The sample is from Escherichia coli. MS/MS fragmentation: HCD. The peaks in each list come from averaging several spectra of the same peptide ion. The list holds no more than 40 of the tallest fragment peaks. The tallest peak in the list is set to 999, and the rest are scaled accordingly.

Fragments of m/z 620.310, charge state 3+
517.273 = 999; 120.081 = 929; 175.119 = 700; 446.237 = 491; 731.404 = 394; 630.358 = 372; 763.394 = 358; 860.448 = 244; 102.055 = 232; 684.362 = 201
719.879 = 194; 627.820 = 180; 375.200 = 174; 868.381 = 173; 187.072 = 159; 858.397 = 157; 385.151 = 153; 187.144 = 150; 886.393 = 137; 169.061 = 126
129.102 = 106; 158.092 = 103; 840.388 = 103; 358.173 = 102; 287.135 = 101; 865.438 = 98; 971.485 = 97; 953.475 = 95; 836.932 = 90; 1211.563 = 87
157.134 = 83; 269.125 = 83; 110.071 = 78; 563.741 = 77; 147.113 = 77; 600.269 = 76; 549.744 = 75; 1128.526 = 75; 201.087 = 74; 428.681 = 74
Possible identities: {"EGFSALASTIETLAAAER + a sodium ion in place of a proton (+21.982 Da) (site open)": "very strong"}
From protein: Histidinol dehydrogenase (hisD, P06988)
Residues: 398-415
Protein's organism: Escherichia coli
Peaks accounted for:
175.12 y1
375.20 y3
446.24 y4
517.27 y5
630.36 y6
731.40 y7
627.82 y12++
684.36 y13++
719.88 y14++
763.39 y15++
836.93 y16++
865.44 y17++
187.07 b2
1128.53 b11
158.09 y1-NH3
287.14 y2-NH3
358.17 y3-NH3
169.06 b2-H2O
1211.56 b12-H2O
102.06 a1
201.09 int AE
120.08 immonium F